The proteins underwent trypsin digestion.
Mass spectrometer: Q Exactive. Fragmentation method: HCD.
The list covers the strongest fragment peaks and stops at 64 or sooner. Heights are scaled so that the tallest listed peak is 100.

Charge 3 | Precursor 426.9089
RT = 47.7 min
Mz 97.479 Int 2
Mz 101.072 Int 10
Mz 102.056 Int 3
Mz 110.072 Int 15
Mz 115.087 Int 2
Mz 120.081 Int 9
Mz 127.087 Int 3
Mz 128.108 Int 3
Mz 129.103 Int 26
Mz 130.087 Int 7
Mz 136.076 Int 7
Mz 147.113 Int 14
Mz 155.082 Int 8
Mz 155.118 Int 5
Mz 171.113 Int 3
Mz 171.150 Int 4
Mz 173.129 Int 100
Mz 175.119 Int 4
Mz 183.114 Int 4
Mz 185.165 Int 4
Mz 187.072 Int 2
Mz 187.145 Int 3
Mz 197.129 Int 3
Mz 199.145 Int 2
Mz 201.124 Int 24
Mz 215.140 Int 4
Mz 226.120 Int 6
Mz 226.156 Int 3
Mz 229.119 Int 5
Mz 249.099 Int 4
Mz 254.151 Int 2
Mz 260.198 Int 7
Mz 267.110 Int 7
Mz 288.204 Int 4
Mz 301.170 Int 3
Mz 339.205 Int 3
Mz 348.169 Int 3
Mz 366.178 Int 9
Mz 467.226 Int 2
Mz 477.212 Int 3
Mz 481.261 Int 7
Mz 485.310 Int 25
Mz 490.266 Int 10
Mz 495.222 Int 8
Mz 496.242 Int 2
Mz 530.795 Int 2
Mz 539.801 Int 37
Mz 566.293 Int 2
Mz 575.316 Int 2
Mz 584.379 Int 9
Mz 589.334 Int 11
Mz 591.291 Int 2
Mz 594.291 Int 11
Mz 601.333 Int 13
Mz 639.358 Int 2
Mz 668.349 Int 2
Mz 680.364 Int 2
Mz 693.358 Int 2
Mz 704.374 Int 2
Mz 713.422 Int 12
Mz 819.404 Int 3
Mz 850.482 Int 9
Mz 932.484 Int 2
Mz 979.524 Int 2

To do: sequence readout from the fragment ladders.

Precursor neutral mass is 1277.705 Da (m/z 426.9089, charge state 3+).

y fragments, read from the C-terminus, starting with one water and one proton (19.018):
y1 147.113: +128.095 = K
y2 260.198: +113.085 = L/I
y4 485.310: +225.112 = tentatively P + Q, order unknown
y5 584.379: +99.069 = V
y6 713.422: +129.043 = E
y7 850.482: +137.060 = H
y8 979.524: +129.042 = E
Gap from the last y ion to MH+: 299.19 = a gap of unknown composition

b-ion ladder, read starting at the N-terminus, from a single proton (1.007):
b2 201.124: +200.117 = tentatively L/I + S, or T + V, order unknown
b? 566.293: +365.169 = a gap of unknown composition

From b 201.124, y 979.524 and the neutral mass: 99.07 = V

Together the steps give {200.117}VEHEV{225.112}LK, with each open stretch written as its mass. Any L could be I.

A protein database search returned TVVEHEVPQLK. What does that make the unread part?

TV accounts for the 200.117 gap (calc. 200.116).
PQ accounts for the 225.112 gap (calc. 225.111).
The peptide's calculated mass is 1277.698 Da.

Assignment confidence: 99%
Assignments:
m/z 101.07: immonium Q
m/z 102.06: immonium E
m/z 110.07: immonium H
m/z 129.10: y1-H2O
m/z 130.09: y1-NH3
m/z 147.11: y1
m/z 171.15: internal VV-CO
m/z 173.13: a2
m/z 183.11: b2-H2O
m/z 197.13: internal VP
m/z 199.15: internal VV
m/z 201.12: b2
m/z 226.12: internal PQ
m/z 229.12: internal VE
m/z 249.10: internal EH-H2O
m/z 260.20: y2
m/z 267.11: internal EH
m/z 339.21: internal PQL
m/z 348.17: b6++
m/z 366.18: internal VEH
m/z 481.26: y8-H2O++
m/z 485.31: y4
m/z 490.27: y8++
m/z 495.22: internal VEHE
m/z 530.80: y9-H2O++
m/z 539.80: y9++
m/z 566.29: b5
m/z 584.38: y5
m/z 589.33: y10++
m/z 713.42: y6
m/z 850.48: y7
m/z 979.52: y8